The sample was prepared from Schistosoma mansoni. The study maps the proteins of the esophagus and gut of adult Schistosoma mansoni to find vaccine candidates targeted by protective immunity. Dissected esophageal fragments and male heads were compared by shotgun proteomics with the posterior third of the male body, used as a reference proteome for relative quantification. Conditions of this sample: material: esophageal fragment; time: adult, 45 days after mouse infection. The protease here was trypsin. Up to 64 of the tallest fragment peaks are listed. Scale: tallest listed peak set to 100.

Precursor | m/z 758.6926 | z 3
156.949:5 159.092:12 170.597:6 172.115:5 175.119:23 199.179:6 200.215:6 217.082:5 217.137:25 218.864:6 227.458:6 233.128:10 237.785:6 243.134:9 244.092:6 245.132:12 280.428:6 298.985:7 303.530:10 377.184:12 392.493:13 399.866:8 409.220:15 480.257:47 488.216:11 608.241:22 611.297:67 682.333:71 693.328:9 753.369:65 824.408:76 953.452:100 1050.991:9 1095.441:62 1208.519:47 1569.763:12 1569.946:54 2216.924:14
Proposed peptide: MLDQPYMTDLIEAAAMAYAR
Estimated probability: 99%
Mods: none
Formula: C99H156N24O31S3
Monoisotopic mass: 2273.0530 Da
Precursor error: +1.3 ppm
Intensity explained: 76%
Backbone bonds with an ion: 12 of 19
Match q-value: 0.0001
Neutral mass: 2273.056 Da
What each peak is: 175.119 = y1; 217.082 = TD internal; 217.137 = a2; 243.134 = IE internal; 244.092 = DQ internal; 245.132 = b2; 377.184 = y7++; 409.220 = y3; 480.257 = y4; 488.216 = b4; 608.241 = PYMTD internal; 611.297 = y5; 682.333 = y6; 753.369 = y7; 824.408 = y8; 953.452 = y9; 1095.441 = b9; 1208.519 = b10